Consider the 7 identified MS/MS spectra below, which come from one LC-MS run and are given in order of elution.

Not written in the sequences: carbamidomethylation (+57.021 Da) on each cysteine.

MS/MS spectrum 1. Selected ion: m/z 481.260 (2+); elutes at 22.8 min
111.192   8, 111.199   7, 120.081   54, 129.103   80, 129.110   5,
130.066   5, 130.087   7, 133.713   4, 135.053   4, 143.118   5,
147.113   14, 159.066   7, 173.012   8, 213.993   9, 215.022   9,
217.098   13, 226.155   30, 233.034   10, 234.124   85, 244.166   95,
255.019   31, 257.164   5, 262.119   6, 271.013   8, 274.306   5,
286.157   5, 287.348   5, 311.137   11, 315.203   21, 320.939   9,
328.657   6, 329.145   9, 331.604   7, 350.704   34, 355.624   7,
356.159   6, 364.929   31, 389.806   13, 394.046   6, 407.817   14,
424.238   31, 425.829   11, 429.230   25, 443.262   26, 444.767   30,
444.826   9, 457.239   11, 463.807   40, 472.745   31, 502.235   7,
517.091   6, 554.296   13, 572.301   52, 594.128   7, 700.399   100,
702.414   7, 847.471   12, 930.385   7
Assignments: imm(F) at 120.081, y(1)-H2O at 129.103, y(1)-NH3 at 130.087, y(1) at 147.113, y(2)-H2O at 226.155, a(2) at 234.124, y(2) at 244.166, b(2) at 262.119, internal-EQA-H2O at 311.137, y(3) at 315.203, internal-EQA at 329.145, y(6)(2+) at 350.704, y(7)(2+) at 424.238, y(4) at 443.262, internal-KEQA at 457.239, parent-NH3(2+) at 472.745, b(4)-NH3 at 502.235, y(5)-H2O at 554.296, y(5) at 572.301, y(6) at 700.399, y(7) at 847.471
Best hit: NFKEQAPK (confident)
PTMs: none
Elemental formula: C43H68N12O13
Calculated mass: 960.5029 Da

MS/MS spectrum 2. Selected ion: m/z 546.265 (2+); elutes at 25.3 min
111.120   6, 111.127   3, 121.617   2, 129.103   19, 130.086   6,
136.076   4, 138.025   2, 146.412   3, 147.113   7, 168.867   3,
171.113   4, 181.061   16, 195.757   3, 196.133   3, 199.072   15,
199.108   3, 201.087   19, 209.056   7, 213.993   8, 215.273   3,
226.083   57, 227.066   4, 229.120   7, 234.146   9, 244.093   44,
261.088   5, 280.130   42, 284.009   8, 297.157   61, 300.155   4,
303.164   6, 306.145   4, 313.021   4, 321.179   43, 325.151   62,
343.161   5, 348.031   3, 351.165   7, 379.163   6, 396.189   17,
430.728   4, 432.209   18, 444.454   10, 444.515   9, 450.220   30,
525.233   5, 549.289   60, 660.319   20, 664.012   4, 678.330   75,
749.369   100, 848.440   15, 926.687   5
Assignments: y(1)-H2O at 129.103, y(1)-NH3 at 130.086, y(1) at 147.113, internal-VA at 171.113, internal-AE at 201.087, b(2)-H2O at 226.083, b(2)-NH3 at 227.066, internal-EV at 229.120, y(2) at 234.146, b(2) at 244.093, internal-VAE at 300.155, y(3)-H2O at 303.164, y(3) at 321.179, b(3)-H2O at 325.151, b(3) at 343.161, b(4)-H2O at 396.189, y(4)-H2O at 432.209, y(4) at 450.220, b(5)-H2O at 525.233, y(5) at 549.289, y(6)-H2O at 660.319, y(6) at 678.330, y(7) at 749.369, y(8) at 848.440
Best hit: Q[+0.9840]NVAEVESSK (probable); or QN[+0.9840]VAEVESSK (unlikely)
Too few site-determining ions to place the modification firmly.
PTMs: deamidation on Q1
Elemental formula: C44H74N12O20
Calculated mass: 1090.5142 Da

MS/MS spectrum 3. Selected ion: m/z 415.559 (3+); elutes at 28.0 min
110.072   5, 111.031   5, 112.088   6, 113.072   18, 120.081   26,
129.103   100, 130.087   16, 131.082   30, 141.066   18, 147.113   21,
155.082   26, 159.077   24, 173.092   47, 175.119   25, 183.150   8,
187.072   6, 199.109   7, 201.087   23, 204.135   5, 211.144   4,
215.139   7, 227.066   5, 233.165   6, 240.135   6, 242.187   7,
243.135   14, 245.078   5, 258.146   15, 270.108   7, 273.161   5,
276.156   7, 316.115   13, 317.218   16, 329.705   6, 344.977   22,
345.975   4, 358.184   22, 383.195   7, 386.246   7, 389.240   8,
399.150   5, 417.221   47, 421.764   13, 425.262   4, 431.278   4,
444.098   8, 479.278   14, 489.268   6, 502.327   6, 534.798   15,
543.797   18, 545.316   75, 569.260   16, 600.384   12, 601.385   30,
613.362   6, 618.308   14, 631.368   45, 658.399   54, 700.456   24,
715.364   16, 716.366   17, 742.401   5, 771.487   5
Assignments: imm(R-NH3) at 112.088, a(2) at 131.082, b(2)-H2O at 141.066, b(2) at 159.077, y(1) at 175.119, b(3)-H2O at 270.108, y(4)(2+) at 273.161, internal-EDA at 316.115, y(5)(2+) at 329.705, y(6)(2+) at 386.246, y(3) at 417.221, y(7)(2+) at 421.764, y(8)(2+) at 479.278, y(9)-H2O(2+) at 534.798, y(9)(2+) at 543.797, y(4) at 545.316, b(6)-H2O at 569.260, y(5) at 658.399, y(6) at 771.487
Best hit: GTEDALLKNQR (confident)
PTMs: none
Elemental formula: C51H89N17O19
Calculated mass: 1243.6521 Da

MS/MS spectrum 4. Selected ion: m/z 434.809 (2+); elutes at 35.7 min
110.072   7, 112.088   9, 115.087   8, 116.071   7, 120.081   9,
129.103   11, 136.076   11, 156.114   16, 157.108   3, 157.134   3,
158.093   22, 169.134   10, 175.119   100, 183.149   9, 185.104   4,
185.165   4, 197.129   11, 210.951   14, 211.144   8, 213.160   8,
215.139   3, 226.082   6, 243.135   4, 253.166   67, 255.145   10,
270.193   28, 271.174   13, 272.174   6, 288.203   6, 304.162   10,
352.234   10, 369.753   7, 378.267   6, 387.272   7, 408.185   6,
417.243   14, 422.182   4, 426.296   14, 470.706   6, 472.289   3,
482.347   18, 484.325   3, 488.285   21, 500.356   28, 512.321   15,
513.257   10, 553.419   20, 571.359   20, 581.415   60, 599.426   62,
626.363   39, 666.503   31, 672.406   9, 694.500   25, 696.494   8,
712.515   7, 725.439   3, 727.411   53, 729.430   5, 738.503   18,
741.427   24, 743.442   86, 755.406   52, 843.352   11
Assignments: imm(R-NH3) at 112.088, y(1)-H2O at 157.108, y(1)-NH3 at 158.093, y(1) at 175.119, internal-VL-CO at 185.165, internal-VL at 213.160, b(2)-NH3 at 253.166, b(2) at 270.193, y(2)-NH3 at 271.174, y(2) at 288.203, b(3)-NH3 at 352.234, y(6)-NH3(2+) at 369.753, y(6)(2+) at 378.267, y(3) at 387.272, parent-NH3(2+) at 426.296, b(4) at 482.347, y(4) at 500.356, a(5) at 553.419, b(5) at 581.415, y(5) at 599.426, a(6) at 666.503, b(6) at 694.500, y(6)-NH3 at 738.503
Best hit: IRVLVIR (probable); or LRVLVLR (unlikely)
The sequence fits with Ile and with Leu.
PTMs: none
Elemental formula: C40H77N13O8
Calculated mass: 867.6018 Da

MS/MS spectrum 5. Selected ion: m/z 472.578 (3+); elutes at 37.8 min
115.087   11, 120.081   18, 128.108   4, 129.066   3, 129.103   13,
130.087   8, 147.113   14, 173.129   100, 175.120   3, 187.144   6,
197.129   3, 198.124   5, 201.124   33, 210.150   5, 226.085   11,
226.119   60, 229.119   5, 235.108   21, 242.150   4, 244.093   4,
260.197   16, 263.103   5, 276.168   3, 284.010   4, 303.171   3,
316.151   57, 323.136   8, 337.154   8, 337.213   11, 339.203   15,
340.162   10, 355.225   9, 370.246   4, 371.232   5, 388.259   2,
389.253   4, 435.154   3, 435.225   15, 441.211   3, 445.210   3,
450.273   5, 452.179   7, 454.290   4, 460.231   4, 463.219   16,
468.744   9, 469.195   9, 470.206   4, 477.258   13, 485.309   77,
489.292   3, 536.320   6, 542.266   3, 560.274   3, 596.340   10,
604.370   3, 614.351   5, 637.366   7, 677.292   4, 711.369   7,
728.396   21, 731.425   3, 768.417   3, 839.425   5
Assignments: imm(F) at 120.081, y(1)-H2O at 129.103, y(1)-NH3 at 130.087, y(1) at 147.113, a(2) at 173.129, internal-PQ-CO at 198.124, b(2) at 201.124, internal-NE-H2O at 226.085, internal-PQ at 226.119, internal-LD at 229.119, internal-DF-CO at 235.108, internal-QI at 242.150, internal-NE at 244.093, y(2) at 260.197, internal-DF at 263.103, b(3) at 316.151, internal-PQI at 339.203, internal-PQN at 340.162, y(3)-H2O at 370.246, y(3)-NH3 at 371.232, y(3) at 388.259, a(4) at 435.225, b(4)-H2O at 445.210, b(4) at 463.219, y(8)-NH3(2+) at 468.744, y(8)(2+) at 477.258, y(4) at 485.309, b(5)-H2O at 542.266, b(5) at 560.274, y(5)-H2O at 596.340, y(5) at 614.351, y(6)-NH3 at 711.369, y(6) at 728.396, y(7)-NH3 at 839.425
Best hit: SLDFPQNEPQIK (confident)
PTMs: none
Elemental formula: C63H98N16O21
Calculated mass: 1414.7092 Da

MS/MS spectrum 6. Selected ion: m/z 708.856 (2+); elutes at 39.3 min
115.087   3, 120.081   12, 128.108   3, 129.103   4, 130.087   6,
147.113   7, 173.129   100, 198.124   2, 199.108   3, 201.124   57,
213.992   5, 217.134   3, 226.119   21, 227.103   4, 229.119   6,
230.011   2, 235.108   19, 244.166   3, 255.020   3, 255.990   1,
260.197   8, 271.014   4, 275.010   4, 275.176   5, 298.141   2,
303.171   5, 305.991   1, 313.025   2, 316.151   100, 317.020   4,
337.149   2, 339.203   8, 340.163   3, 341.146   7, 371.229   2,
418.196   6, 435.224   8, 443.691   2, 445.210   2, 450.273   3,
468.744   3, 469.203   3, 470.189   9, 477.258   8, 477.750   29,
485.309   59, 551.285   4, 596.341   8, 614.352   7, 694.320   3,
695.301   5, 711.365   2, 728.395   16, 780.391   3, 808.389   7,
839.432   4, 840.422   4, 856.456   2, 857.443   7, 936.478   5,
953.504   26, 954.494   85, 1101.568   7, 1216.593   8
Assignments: imm(F) at 120.081, y(1)-H2O at 129.103, y(1)-NH3 at 130.087, y(1) at 147.113, a(2) at 173.129, internal-PQ-CO at 198.124, internal-PQ[+0.9840]-CO at 199.108, b(2) at 201.124, internal-PQ at 226.119, internal-PQ[+0.9840] at 227.103, internal-LD at 229.119, y(2) at 260.197, b(3)-H2O at 298.141, b(3) at 316.151, internal-PQI at 339.203, internal-PQ[+0.9840]N at 341.146, y(3)-NH3 at 371.229, b(4)-H2O at 445.210, y(8)-H2O(2+) at 468.744, internal-NEPQ at 469.203, internal-PQ[+0.9840]NE at 470.189, y(8)(2+) at 477.750, y(4) at 485.309, y(9)(2+) at 551.285, y(5)-H2O at 596.341, y(5) at 614.352, internal-PQ[+0.9840]NEPQ at 695.301, y(6)-NH3 at 711.365, y(6) at 728.395, y(7)-H2O at 839.432, y(7) at 857.443, y(8)-H2O at 936.478, y(8) at 954.494, y(9) at 1101.568, y(10) at 1216.593
Best hit: SLDFPQ[+0.9840]NEPQIK (probable)
PTMs: deamidation on Q6
Elemental formula: C63H97N15O22
Calculated mass: 1415.6933 Da

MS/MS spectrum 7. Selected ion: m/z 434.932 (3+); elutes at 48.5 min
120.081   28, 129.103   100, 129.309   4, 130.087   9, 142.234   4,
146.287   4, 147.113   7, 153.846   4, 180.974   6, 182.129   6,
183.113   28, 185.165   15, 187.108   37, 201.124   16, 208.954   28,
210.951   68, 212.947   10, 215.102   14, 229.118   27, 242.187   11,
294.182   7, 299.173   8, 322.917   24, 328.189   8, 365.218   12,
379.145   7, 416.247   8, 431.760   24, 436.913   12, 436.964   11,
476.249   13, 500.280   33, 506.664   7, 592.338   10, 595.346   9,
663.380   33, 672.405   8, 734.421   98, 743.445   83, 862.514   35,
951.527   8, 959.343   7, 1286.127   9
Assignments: imm(F) at 120.081, y(1)-H2O at 129.103, y(1)-NH3 at 130.087, y(1) at 147.113, y(3)(2+) at 183.113, internal-DV-CO at 187.108, a(2) at 201.124, internal-DV at 215.102, b(2) at 229.118, internal-LK at 242.187, y(2) at 294.182, internal-AVQ at 299.173, b(3) at 328.189, y(3) at 365.218, y(8)(2+) at 431.760, y(4)-NH3 at 476.249, y(5) at 592.338, y(11)(2+) at 595.346, y(6) at 663.380, y(7) at 734.421, y(8) at 862.514
Best hit: IDVLKAAVQAFK (confident)
PTMs: none
Elemental formula: C61H103N15O16
Calculated mass: 1301.7707 Da

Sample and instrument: The sample was sourced from Homo sapiens. Digestion of the proteins employed trypsin. Fragmented using HCD.